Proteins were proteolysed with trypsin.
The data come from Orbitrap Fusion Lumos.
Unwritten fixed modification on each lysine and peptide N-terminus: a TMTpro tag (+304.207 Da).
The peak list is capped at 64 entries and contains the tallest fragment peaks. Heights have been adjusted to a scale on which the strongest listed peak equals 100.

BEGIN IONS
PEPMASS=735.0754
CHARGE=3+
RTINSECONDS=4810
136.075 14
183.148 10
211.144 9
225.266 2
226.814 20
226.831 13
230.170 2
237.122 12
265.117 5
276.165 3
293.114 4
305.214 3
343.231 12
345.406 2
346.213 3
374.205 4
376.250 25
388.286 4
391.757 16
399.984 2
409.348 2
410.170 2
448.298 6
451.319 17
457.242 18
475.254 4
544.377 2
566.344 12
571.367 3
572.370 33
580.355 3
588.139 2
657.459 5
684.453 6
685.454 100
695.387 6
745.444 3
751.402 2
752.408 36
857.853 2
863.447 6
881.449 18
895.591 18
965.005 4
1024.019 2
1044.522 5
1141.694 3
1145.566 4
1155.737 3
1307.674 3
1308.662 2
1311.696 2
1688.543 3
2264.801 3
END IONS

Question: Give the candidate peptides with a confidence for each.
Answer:
* APVLPIYTYEGEDK 0.99

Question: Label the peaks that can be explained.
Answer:
451.319  y1+
566.344  y2+
695.387  y3+
752.408  y4+
881.449  y5+
1044.522  y6+
1145.566  y7+
376.250  b1+
572.370  b3+
685.454  b4+
895.591  b6+
863.447  y5-H2O+
1141.694  b8-H2O+
544.377  a3+
657.459  a4+
183.148  internal LP-CO
211.144  internal LP
237.122  internal YT-CO
265.117  internal YT
293.114  internal YE
374.205  internal PIY
475.254  internal PIYT
136.075  Y immonium
305.214  whole tag

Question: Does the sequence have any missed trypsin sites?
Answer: The peptide contains none.

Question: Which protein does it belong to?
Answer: Lipid A biosynthesis lauroyl acyltransferase (msbB, Q6MMX3), residues 224 to 237.

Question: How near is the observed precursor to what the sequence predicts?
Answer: The error is -1.2 ppm, given a calculated m/z of 735.0763.